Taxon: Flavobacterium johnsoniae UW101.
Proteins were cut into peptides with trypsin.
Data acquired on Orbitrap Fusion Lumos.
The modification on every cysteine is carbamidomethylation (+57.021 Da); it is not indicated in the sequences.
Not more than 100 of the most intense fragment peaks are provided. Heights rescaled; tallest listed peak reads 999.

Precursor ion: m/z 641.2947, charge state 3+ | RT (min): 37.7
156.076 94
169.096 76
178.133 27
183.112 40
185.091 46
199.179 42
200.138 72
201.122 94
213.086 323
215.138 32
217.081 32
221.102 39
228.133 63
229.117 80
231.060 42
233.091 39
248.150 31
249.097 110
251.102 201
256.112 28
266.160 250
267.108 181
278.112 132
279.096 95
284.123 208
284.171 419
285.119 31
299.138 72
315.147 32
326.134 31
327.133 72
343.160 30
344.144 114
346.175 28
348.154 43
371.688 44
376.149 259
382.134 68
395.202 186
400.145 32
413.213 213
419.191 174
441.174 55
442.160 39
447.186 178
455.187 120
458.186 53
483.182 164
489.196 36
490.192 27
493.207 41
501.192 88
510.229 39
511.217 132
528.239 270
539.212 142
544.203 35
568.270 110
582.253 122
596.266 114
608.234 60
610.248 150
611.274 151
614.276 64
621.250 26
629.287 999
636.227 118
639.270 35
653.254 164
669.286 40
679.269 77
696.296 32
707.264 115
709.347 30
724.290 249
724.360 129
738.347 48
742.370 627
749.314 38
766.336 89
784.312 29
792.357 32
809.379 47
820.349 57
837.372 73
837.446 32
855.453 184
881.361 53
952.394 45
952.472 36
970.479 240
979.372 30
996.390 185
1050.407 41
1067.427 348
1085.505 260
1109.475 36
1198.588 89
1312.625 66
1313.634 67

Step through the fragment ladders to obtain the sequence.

At charge 3+, a precursor m/z of 641.2947 gives a neutral mass of 1920.862 Da.

y series, reading in from the C-terminus, initial value water plus a proton (19.018):
y2 284.171: +265.153 = a gap consistent with H + K
y3 413.213: +129.042 = E
y4 528.239: +115.026 = D
y5 629.287: +101.048 = T
y6 742.370: +113.083 = L/I
y7 855.453: +113.083 = L/I
y8 970.479: +115.026 = D
y9 1085.505: +115.026 = D
y10 1198.588: +113.083 = L/I
y11 1312.625: +114.037 = N
How far from the last y ion to MH+? 609.24 = a stretch of undetermined residues

b series, N-terminal end first, starting from the mass of a proton (1.007):
b2 169.096: +168.089 = a gap consistent with A + P
b3 284.123: +115.027 = D
b4 447.186: +163.063 = Y
b5 610.248: +163.062 = Y
b6 724.290: +114.042 = N
b7 837.372: +113.082 = L/I
b8 952.394: +115.022 = D
b9 1067.427: +115.033 = D

That gives <gap 168.089>DYYNLDDLLTDE<gap 265.153>; these steps do not settle the rest. Leu and Ile weigh the same, so both are written L.

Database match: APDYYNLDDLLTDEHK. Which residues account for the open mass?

AP weighs 168.090, for the gap of 168.089.
HK weighs 265.154, for the gap of 265.153.
Whole peptide: calculated 1920.874 Da, measured 1920.862.

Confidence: 95%
Fragment ions: 629.287 y5, 742.370 y6, 284.171 y2, 1067.427 b9, 213.086 int PD, 528.239 y4, 1085.505 y9, 376.149 int PDY, 266.160 y2-H2O, 724.290 b6, 970.479 y8, 413.213 y3, 284.123 b3, 251.102 int DY-CO, 395.202 y3-H2O, 855.453 y7, 267.108 int EH, 447.186 b4, 419.191 a4, 653.254 int PDYYN, 483.182 int TDEH, 611.274 y5-H2O, 610.248 b5, 539.212 int PDYY, 278.112 int YN, 511.217 y4-NH3, 724.360 y6-H2O, 582.253 a5, 707.264 b6-NH3, 344.144 int LDD, 249.097 int EH-H2O, 279.096 int DY, 201.122 int LD-CO, 766.336 int PDYYNL, 1198.588 y10, 229.117 int LD, 169.096 b2, 837.372 b7, 200.138 int NL-CO, 299.138 int YY-CO, 327.133 int YY, 382.134 int DEH, 1313.634 y11 isotope, 1312.625 y11, 228.133 int NL, 820.349 b7-NH3, 441.174 int YYN, 458.186 int NLDD, 738.347 y12²⁺, 809.379 a7, 185.091 int PD-CO, 952.394 b8, 371.688 y6²⁺, 231.060 int DD, 1050.407 b9-NH3, 510.229 y4-H2O, 442.160 int DYY, 952.472 y8-H2O, 696.296 a6, 217.081 int TD, 315.147 y5²⁺, 837.446 y7-H2O, 215.138 int LT, 343.160 int NLD, 256.112 y4-NH3²⁺